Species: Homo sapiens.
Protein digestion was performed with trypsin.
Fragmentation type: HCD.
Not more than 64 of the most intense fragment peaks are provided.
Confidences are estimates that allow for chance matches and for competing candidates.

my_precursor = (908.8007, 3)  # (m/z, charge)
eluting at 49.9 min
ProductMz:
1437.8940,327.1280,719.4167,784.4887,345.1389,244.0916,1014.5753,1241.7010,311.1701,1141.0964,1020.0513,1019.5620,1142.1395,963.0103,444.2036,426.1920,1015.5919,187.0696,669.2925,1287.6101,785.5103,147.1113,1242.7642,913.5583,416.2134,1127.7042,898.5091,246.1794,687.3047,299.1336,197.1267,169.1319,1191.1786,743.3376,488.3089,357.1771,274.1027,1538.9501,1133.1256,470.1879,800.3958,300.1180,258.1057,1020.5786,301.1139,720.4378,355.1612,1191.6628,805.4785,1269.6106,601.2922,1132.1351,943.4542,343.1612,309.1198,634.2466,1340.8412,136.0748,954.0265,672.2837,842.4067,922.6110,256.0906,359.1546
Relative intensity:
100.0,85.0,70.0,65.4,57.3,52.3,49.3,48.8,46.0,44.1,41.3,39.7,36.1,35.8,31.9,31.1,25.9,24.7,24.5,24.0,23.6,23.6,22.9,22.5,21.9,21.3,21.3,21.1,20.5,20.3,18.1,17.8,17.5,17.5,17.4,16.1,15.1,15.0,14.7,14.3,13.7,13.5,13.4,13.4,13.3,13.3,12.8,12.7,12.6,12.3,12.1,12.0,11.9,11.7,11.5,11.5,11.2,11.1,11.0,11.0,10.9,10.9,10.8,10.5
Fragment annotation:
147.1113 y1 +K
246.1794 y2 +V
488.3089 y4 +LE
784.4887 y7 +PAK
1014.5753 y9 +TE
1241.7010 y11 +NL
719.4167 y13++ +PV
963.0103 y18++
1019.5620 y19++ +I
1141.0964 y21++ +N[Deamidated]Q
187.0696 b2 +AD
244.0916 b3 +G
345.1389 b4 +T
444.2036 b5 +V
327.1280 b4-H2O
426.1920 b5-H2O
669.2925 b7-H2O
416.2134 a5
169.1319 internal PV-CO
197.1267 internal PV
256.0906 internal DGT-H2O
258.1057 internal GEA
274.1027 internal DGT
311.1701 internal PVN
343.1612 internal VN[Deamidated]Q
357.1771 internal N[Deamidated]QI
359.1546 internal GEAT
First choice: ADGTVN[Deamidated]QIEGEATPVNLTEPAKLEVK
ID confidence: 50%
Could also be: ADGTVNQ[Deamidated]IEGEATPVNLTEPAKLEVK (40%); ADGTVNQIEGEATPVNLTEPAKLEVK via the M+1 peak (10%)
Protein: Apolipoprotein D (APOD, P05090) | Taxon: Homo sapiens